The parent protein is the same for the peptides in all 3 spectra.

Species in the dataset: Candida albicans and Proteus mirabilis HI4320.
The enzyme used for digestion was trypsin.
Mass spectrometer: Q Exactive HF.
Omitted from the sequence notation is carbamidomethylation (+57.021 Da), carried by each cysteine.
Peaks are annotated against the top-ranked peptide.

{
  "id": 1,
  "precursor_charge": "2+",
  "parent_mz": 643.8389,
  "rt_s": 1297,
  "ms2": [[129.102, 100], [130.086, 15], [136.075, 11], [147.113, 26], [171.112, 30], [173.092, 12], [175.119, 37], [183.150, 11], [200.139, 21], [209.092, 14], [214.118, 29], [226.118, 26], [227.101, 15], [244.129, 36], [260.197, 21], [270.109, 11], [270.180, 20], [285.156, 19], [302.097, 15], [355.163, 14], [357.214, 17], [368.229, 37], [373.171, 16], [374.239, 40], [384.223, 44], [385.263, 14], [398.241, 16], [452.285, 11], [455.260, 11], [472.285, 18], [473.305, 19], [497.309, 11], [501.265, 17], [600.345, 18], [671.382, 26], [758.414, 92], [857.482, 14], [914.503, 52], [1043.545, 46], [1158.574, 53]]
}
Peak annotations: 175.119 y1 +R; 472.285 y4 +SPL; 600.345 y5 +Q; 671.382 y6 +A; 758.414 y7 +S; 857.482 y8 +V; 914.503 y9 +G; 1043.545 y10 +E; 1158.574 y11 +D; 244.129 b2 +KD; 373.171 b3 +E; 368.229 y3-17; 455.260 y4-17; 226.118 b2-18; 227.101 b2-17; 355.163 b3-18; 302.097 DEG internal
Peptide call: KDEGVSAQSPLR
Estimated confidence: 0.99

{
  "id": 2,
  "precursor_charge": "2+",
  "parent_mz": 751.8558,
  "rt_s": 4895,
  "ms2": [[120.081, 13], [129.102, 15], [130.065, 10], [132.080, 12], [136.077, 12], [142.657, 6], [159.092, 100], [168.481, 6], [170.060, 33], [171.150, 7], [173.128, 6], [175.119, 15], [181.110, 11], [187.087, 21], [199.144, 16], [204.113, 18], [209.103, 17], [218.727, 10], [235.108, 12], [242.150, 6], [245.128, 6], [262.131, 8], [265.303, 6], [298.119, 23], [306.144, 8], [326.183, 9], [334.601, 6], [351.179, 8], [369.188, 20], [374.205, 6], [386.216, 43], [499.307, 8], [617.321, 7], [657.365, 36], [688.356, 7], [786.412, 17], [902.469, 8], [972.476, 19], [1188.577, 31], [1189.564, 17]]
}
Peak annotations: 175.119 y1 +R; 386.216 y4 +PGG; 499.307 y5 +L; 657.365 y7 +GT; 786.412 y8 +E; 972.476 y9 +W; 1188.577 y11 +SE; 369.188 y4-17; 298.119 b2-17; 159.092 immonium W
Peptide call: WQSEWEGTLPGGR
Estimated confidence: 0.99

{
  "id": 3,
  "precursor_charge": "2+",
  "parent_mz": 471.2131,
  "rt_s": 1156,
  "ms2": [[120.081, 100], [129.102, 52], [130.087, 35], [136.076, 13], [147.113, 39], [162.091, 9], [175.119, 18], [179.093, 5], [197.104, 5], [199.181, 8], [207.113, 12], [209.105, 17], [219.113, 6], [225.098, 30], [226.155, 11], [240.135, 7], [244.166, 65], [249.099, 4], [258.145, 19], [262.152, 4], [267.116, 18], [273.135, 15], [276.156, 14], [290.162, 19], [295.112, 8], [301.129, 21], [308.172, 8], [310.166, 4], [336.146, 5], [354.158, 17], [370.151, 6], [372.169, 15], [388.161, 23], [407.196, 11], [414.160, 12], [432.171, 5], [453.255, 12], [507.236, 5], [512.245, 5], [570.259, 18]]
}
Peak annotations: 147.113 y1 +K; 276.156 y2 +E; 407.196 y3 +M; 570.259 y4 +Y; 372.169 b3 +FSH; 129.102 y1-18; 130.087 y1-17; 258.145 y2-18; 207.113 a2; 197.104 SH-28 internal; 225.098 SH internal; 267.116 YM-28 internal; 273.135 HY-28 internal; 295.112 YM internal; 301.129 HY internal; 370.151 SHY-18 internal; 388.161 SHY internal; 432.171 HYM internal; 120.081 immonium F; 136.076 immonium Y
Peptide call: FSHYMEK
Estimated confidence: 0.99

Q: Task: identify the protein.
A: Membrane protein (PMI3104, B4F0R8, Proteus mirabilis).

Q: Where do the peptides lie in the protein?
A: WQSEWEGTLPGGR (155-167), KDEGVSAQSPLR (244-255), FSHYMEK (410-416).

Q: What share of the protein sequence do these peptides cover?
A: 32 of its 549 residues (6%).